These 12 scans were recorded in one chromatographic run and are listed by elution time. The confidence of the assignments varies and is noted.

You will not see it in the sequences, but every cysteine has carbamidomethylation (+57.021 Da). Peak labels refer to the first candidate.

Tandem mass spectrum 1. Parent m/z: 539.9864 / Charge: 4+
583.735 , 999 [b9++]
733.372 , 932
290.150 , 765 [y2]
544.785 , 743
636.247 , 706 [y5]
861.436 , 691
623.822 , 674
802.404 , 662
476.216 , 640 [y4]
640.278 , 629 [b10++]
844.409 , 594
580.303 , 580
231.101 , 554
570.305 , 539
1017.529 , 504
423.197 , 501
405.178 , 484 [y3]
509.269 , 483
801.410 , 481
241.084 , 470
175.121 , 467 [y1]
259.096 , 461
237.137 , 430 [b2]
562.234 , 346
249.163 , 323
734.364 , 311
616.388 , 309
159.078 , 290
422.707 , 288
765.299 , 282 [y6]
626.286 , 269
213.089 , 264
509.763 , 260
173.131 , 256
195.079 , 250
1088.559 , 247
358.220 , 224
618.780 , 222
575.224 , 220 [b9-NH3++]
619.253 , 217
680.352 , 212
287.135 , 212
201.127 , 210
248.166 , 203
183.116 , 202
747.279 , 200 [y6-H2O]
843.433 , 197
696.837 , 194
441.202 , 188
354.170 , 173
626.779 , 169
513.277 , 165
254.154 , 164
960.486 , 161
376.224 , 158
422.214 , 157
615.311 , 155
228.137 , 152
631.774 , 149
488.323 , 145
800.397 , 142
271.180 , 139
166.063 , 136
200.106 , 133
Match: VHK(carb)ECCHGDLLECADDR
Chance of being right: 75%
Close rivals: something else, 25%

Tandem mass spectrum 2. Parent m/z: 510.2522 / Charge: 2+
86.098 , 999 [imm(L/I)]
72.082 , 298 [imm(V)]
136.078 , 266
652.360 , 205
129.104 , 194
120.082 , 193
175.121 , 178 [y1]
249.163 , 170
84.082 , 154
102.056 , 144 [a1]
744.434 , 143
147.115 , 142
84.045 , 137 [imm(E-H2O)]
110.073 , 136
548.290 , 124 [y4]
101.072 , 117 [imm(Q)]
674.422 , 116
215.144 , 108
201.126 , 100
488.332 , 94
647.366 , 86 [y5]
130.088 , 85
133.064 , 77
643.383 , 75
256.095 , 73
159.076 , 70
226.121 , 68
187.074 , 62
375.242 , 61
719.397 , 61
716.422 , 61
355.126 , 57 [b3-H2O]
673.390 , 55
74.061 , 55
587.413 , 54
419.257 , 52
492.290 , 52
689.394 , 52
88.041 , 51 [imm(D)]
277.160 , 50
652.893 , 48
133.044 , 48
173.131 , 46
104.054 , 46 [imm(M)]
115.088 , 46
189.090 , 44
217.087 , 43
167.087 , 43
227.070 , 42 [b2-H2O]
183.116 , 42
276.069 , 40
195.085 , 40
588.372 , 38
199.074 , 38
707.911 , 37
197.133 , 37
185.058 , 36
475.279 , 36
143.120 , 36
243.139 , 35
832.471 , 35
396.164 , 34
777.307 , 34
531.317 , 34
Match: EDQVEMLR
Chance of being right: 50%
Close rivals: something else, 50%

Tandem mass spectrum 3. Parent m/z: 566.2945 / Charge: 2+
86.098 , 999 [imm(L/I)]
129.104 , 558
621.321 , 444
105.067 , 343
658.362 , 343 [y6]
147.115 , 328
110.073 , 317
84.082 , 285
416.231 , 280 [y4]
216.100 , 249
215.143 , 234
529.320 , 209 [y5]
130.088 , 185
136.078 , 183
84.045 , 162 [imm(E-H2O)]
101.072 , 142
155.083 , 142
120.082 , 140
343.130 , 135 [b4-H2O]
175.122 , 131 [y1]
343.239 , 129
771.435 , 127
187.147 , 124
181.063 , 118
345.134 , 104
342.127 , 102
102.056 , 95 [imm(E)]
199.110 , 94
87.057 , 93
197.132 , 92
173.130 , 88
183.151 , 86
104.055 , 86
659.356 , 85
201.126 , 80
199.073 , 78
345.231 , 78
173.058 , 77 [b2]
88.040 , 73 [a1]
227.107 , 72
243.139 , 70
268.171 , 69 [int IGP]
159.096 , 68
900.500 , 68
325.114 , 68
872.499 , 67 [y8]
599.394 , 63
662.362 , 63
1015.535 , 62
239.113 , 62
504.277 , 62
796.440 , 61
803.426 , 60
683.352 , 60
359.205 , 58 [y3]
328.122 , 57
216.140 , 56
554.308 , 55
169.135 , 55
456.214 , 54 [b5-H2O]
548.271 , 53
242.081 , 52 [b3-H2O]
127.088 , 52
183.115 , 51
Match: DGSTIEIGPSR
Chance of being right: 99%
Close rivals: -

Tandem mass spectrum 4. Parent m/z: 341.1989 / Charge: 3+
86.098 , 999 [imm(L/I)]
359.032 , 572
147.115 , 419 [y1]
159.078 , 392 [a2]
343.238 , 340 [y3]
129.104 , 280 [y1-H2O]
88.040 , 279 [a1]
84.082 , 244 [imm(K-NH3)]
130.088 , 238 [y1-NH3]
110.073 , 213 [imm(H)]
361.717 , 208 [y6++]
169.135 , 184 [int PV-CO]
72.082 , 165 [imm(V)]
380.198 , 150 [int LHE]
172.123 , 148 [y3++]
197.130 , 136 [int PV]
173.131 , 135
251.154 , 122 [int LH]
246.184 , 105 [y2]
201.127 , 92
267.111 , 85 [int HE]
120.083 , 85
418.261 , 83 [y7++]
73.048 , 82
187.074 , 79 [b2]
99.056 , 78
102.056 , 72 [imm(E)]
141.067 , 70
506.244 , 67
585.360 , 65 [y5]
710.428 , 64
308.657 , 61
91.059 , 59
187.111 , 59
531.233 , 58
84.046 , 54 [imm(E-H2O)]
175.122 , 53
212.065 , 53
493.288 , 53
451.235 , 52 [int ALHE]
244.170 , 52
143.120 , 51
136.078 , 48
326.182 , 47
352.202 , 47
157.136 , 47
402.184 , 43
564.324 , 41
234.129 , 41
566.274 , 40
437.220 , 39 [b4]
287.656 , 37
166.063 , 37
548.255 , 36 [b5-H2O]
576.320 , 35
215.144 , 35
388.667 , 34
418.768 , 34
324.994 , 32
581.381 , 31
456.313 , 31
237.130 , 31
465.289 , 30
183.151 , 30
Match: DALHEIPVK
Chance of being right: 99%
Close rivals: -

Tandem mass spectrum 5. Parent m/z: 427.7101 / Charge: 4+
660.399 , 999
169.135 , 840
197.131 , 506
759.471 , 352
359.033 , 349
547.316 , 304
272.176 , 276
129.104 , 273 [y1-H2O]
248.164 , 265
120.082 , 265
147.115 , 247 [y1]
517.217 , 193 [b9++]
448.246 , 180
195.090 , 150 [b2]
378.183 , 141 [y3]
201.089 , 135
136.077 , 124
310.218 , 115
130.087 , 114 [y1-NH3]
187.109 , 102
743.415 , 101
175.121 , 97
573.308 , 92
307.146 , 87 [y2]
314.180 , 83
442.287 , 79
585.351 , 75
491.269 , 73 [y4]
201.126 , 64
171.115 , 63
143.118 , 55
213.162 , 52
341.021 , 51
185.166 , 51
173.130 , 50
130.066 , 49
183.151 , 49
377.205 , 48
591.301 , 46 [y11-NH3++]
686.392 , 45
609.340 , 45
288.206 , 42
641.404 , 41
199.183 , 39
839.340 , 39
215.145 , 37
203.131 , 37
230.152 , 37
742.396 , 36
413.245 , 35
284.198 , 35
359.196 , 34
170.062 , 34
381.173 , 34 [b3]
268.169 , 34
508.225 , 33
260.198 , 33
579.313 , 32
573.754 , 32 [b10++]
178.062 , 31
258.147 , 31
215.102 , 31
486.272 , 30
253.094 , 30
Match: GHWEEAAHDLALACK
Chance of being right: 90%
Close rivals: -

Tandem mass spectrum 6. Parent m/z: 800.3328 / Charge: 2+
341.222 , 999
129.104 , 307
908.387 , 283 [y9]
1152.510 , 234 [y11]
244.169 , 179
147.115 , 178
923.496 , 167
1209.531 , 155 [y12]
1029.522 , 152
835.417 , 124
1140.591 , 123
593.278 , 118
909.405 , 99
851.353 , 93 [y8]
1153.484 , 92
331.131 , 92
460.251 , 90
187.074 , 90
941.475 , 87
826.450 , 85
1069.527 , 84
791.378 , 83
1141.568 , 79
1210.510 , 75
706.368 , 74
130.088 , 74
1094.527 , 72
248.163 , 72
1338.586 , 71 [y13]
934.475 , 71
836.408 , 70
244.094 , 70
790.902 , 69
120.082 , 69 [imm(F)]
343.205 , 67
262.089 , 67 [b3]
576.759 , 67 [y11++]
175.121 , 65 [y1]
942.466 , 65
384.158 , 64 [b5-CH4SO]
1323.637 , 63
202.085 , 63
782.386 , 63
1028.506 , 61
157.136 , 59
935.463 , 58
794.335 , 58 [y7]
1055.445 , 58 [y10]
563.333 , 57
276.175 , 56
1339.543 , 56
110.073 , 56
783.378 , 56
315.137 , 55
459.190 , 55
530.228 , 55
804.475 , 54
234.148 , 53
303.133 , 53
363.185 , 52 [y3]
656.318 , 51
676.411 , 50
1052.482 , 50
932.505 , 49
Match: GGM(ox)EGPFGGGMENMGR
Chance of being right: 99%
Close rivals: -

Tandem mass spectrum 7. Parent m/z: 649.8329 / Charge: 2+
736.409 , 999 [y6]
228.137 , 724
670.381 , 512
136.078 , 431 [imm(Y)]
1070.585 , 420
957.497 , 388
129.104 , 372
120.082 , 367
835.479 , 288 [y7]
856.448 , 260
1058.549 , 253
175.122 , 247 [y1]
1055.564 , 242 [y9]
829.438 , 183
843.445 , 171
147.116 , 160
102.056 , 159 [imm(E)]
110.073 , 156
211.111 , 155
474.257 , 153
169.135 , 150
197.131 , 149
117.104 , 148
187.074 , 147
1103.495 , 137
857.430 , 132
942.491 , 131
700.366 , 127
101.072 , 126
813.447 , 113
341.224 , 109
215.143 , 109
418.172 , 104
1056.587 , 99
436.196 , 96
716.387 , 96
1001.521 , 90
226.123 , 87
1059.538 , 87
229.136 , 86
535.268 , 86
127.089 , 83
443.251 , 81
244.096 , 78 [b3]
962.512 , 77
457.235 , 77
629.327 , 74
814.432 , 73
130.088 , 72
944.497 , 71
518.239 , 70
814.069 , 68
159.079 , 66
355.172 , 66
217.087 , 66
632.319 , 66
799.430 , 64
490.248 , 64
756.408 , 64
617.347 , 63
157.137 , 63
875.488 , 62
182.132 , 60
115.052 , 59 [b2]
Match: GGEGYVPTSYLR
Chance of being right: 70%
Close rivals: something else, 30%

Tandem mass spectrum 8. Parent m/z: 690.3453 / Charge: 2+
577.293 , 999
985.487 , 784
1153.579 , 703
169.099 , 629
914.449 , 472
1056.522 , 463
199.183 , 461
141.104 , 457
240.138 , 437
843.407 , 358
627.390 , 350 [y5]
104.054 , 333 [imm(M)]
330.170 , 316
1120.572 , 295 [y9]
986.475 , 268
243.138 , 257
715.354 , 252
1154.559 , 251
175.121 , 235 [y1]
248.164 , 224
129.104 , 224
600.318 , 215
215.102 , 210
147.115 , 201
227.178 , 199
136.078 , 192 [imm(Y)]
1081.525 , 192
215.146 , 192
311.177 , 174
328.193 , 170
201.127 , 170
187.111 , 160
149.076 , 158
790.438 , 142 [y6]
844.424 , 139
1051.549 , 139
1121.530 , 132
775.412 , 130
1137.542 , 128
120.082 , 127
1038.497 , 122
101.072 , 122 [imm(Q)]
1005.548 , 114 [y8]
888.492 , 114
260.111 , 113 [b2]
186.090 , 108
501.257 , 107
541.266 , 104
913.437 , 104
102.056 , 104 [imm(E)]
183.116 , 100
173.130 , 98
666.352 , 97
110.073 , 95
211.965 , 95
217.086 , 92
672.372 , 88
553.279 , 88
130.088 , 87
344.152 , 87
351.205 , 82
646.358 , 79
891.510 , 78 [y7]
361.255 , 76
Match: MQDNTYPEILR
Chance of being right: 80%
Close rivals: something else, 20%

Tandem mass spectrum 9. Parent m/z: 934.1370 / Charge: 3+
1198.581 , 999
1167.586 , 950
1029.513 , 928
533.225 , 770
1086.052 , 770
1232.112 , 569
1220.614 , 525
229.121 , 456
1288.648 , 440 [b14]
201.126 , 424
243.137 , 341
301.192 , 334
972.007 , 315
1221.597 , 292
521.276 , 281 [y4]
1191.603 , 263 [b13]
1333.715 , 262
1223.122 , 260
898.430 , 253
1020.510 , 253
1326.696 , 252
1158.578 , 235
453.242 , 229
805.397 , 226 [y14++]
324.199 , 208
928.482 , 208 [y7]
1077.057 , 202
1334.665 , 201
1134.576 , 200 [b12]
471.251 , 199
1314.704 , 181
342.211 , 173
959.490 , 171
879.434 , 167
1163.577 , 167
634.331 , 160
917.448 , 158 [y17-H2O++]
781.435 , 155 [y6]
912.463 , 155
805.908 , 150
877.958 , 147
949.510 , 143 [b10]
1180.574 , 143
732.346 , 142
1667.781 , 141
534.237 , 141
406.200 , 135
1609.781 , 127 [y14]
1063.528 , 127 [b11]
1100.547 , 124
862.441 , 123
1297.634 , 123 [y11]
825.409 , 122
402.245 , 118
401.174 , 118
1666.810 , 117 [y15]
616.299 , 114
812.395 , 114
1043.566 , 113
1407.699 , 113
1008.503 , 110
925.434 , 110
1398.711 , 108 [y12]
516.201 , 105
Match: HVGPGVLSMANAGPNTN(-nh3)GSQFFICTIK
Chance of being right: 20%
Close rivals: HVGPGVLSMANAGPNTNGSQ(-nh3)FFICTIK, 15%; something else, 65%
Positional isomers that this scan does not fully resolve.

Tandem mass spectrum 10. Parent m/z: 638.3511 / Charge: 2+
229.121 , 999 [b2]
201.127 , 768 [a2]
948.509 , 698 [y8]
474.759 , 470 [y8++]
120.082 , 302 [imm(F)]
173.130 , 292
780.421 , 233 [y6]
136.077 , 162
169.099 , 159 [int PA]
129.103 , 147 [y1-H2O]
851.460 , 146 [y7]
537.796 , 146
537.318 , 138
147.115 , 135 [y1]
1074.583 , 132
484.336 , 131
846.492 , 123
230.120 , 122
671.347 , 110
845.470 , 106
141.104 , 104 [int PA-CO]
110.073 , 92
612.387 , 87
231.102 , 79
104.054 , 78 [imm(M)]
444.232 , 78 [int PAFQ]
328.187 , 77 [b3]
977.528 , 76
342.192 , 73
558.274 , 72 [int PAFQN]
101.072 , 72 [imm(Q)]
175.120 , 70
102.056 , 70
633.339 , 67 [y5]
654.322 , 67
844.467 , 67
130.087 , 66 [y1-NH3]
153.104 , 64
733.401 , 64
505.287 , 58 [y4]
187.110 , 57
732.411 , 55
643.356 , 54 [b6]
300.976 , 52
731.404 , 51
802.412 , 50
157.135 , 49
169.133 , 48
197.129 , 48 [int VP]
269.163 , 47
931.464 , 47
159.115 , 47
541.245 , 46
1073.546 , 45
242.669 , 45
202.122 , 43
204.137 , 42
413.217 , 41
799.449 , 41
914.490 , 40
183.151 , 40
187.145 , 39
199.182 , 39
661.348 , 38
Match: DLVPAFQNLMK
Chance of being right: 99%
Close rivals: -

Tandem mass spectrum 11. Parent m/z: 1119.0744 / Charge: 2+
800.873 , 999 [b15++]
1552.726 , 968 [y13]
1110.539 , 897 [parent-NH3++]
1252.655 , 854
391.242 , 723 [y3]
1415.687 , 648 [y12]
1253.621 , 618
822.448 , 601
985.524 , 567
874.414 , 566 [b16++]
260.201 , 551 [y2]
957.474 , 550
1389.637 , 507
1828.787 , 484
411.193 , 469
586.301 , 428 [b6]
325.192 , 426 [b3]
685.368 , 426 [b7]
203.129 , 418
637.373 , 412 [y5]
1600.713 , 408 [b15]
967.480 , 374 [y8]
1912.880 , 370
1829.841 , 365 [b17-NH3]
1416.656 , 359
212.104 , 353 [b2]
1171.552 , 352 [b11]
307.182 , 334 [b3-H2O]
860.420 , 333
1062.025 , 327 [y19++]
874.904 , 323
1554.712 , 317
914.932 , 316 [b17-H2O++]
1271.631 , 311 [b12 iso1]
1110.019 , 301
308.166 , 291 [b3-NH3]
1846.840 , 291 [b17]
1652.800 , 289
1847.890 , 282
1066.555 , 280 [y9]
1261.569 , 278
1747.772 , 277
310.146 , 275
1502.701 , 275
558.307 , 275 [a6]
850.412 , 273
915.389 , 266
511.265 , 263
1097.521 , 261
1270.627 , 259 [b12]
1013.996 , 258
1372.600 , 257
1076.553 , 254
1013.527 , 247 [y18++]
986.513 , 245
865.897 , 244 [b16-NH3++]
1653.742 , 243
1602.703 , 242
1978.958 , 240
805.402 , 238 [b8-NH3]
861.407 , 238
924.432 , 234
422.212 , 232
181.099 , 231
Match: NPLGGFVHYGEVTNDFVMLK
Chance of being right: 99%
Close rivals: -

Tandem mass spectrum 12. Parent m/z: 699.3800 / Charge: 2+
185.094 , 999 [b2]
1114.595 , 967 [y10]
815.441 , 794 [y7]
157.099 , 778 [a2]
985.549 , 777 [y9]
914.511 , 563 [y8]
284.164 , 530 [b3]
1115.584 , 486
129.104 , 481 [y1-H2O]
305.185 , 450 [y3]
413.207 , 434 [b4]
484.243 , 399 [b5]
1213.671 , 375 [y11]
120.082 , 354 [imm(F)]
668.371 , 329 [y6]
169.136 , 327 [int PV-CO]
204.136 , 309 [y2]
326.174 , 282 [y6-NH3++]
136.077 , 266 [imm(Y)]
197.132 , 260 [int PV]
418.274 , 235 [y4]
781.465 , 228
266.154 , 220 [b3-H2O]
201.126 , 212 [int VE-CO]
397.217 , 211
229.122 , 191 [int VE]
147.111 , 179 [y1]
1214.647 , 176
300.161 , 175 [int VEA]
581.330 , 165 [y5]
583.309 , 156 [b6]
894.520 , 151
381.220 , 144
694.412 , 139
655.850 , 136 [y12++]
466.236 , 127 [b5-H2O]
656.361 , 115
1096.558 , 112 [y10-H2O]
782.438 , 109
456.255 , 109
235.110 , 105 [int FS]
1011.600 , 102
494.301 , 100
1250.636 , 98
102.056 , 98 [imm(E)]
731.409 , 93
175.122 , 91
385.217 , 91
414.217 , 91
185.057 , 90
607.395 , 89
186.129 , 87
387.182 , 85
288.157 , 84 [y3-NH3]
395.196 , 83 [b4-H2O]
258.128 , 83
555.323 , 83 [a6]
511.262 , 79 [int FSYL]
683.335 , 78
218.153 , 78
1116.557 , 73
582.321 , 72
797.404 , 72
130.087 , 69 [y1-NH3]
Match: SPVEAVFSYLTGK
Chance of being right: 99%
Close rivals: -

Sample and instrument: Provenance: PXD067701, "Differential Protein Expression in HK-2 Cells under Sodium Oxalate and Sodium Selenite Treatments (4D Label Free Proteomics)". Sample source (organism): Homo sapiens. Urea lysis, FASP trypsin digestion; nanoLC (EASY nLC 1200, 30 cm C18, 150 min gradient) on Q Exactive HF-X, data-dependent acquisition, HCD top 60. Experimental condition: strain: HK-2; material: cells; treatment: sodium oxalate. The protease used was trypsin. Fragmentation method: HCD.